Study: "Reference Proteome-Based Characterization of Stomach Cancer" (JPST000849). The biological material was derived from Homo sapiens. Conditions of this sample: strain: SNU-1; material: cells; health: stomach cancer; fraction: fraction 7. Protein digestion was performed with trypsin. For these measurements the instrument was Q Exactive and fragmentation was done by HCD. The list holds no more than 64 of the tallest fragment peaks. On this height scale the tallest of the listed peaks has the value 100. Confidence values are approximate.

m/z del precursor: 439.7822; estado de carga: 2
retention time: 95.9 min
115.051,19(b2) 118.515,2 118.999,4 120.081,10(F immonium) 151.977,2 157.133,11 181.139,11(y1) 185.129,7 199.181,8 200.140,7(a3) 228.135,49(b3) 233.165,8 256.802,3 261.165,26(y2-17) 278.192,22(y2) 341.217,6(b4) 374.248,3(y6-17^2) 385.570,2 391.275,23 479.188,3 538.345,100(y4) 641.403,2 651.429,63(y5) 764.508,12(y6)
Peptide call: GGILLFPR(+6)
Reliability: fair
Runners-up: GIGLLFPR(+6) (speculative)
Measured neutral mass: 877.550 Da